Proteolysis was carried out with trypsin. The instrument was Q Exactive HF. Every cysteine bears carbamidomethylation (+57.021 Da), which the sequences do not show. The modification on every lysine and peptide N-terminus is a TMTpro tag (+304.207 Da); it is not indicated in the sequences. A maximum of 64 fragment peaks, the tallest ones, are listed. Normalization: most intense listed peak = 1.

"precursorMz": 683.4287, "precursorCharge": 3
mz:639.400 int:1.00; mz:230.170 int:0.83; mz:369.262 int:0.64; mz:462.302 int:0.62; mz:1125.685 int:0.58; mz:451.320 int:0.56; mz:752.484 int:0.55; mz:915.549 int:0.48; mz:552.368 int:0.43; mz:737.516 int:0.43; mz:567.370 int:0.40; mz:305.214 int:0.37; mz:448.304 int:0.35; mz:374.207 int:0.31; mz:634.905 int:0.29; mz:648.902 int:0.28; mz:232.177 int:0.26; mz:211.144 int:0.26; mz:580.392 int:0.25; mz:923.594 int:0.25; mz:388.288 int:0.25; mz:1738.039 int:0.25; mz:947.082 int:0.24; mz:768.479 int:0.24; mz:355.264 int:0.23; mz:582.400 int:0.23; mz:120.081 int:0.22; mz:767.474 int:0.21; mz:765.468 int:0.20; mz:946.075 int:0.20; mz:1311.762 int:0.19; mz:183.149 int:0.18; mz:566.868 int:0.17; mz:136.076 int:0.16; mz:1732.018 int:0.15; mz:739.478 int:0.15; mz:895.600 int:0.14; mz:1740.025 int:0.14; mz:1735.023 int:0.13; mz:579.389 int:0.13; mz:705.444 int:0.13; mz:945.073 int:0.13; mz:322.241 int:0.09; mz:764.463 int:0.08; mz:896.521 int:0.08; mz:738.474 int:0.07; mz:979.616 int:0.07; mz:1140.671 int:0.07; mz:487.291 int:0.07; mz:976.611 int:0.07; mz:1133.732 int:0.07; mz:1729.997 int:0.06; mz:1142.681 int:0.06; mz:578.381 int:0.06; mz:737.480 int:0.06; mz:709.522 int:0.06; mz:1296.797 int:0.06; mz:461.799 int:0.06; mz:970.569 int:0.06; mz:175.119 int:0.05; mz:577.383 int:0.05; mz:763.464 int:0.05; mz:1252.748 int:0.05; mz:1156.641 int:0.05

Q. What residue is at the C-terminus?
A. Lysine, symbol K.

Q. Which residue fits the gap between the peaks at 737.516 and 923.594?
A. Observed 186.078, residue mass 186.079, matched to tryptophan (W).

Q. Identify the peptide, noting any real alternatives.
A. KWPLYLSTK
Posterior probability: 0.99

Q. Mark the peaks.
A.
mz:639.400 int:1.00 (y3+); mz:230.170 int:0.83 (?); mz:369.262 int:0.64 (b1++); mz:462.302 int:0.62 (b2++); mz:1125.685 int:0.58 (y7+); mz:451.320 int:0.56 (y1+); mz:752.484 int:0.55 (y4+); mz:915.549 int:0.48 (y5+); mz:552.368 int:0.43 (y2+); mz:737.516 int:0.43 (b1+); mz:567.370 int:0.40 (b4++); mz:305.214 int:0.37 (tag ion); mz:448.304 int:0.35 (?); mz:374.207 int:0.31 (internal-PLY); mz:634.905 int:0.29 (?); mz:648.902 int:0.28 (b5++); mz:232.177 int:0.26 (?); mz:211.144 int:0.26 (internal-PL); mz:580.392 int:0.25 (?); mz:923.594 int:0.25 (b2+); mz:388.288 int:0.25 (?); mz:1738.039 int:0.25 (?); mz:947.082 int:0.24 (?); mz:768.479 int:0.24 (?); mz:355.264 int:0.23 (?); mz:582.400 int:0.23 (?); mz:120.081 int:0.22 (?); mz:767.474 int:0.21 (?); mz:765.468 int:0.20 (?); mz:946.075 int:0.20 (?); mz:1311.762 int:0.19 (y8+); mz:183.149 int:0.18 (internal-PL-CO); mz:566.868 int:0.17 (?); mz:136.076 int:0.16 (imm Y); mz:1732.018 int:0.15 (?); mz:739.478 int:0.15 (?); mz:895.600 int:0.14 (a2+); mz:1740.025 int:0.14 (?); mz:1735.023 int:0.13 (?); mz:579.389 int:0.13 (?); mz:705.444 int:0.13 (b6++); mz:945.073 int:0.13 (?); mz:322.241 int:0.09 (?); mz:764.463 int:0.08 (?); mz:896.521 int:0.08 (?); mz:738.474 int:0.07 (?); mz:979.616 int:0.07 (?); mz:1140.671 int:0.07 (?); mz:487.291 int:0.07 (internal-PLYL); mz:976.611 int:0.07 (?); mz:1133.732 int:0.07 (b4+); mz:1729.997 int:0.06 (?); mz:1142.681 int:0.06 (?); mz:578.381 int:0.06 (?); mz:737.480 int:0.06 (?); mz:709.522 int:0.06 (a1+); mz:1296.797 int:0.06 (b5+); mz:461.799 int:0.06 (?); mz:970.569 int:0.06 (?); mz:175.119 int:0.05 (?); mz:577.383 int:0.05 (?); mz:763.464 int:0.05 (?); mz:1252.748 int:0.05 (?); mz:1156.641 int:0.05 (?)

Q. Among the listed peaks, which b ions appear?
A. b1, b2, b4, b5 and b6.

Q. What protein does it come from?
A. Isocitrate dehydrogenase [NADP], mitochondrial (Idh2, P54071), residues 243 to 251.

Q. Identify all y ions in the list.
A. y1, y2, y3, y4, y5, y7 and y8.

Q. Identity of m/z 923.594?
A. m/z 923.594 is due to b2+, that is, the first 2 residues (KW), charge 1+.